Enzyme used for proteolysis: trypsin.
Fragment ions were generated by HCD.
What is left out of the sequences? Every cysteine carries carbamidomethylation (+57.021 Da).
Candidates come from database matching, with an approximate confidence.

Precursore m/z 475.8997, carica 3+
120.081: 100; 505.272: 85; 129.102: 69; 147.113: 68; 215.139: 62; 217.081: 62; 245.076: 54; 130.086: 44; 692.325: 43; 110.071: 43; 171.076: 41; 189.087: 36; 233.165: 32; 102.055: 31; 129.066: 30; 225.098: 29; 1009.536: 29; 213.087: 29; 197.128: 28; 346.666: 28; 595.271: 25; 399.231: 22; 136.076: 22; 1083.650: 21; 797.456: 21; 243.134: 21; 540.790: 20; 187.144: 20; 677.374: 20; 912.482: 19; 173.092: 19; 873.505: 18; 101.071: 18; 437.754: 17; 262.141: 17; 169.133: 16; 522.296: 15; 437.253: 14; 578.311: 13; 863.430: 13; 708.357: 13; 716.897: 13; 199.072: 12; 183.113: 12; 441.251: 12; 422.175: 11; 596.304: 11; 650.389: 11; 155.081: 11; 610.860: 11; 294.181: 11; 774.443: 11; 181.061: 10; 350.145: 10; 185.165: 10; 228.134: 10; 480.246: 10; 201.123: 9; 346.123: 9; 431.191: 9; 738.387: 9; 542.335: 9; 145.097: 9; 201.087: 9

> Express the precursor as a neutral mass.
The calculation (m/z − 1.00728) × 3 returns 1424.677 Da.

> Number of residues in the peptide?
Number of residues: 12.

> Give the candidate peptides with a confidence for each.
TDEAPDFKEFVK
Estimated probability: 99%
Also possible: none

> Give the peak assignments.
147.113 y1 +K
197.128 y3^2 +FV
522.296 y4 +E
650.389 y5 +K
797.456 y6 +F
399.231 y6^2
912.482 y7 +D
1009.536 y8 +P
505.272 y8^2
540.790 y9^2 +A
217.081 b2 +TD
346.123 b3 +E
129.102 y1-H2O
130.086 y1-NH3
596.304 y10-H2O^2
199.072 b2-H2O
189.087 a2
431.191 int(APDF)
102.055 E immonium
120.081 F immonium

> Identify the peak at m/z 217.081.
m/z 217.081: b2, the first 2 residues (TD), charge 1+.

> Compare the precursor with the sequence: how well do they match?
Calculated m/z 475.9014 implies an error of -3.6 ppm.

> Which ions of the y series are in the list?
y1, y3, y4, y5, y6, y7, y8 and y9.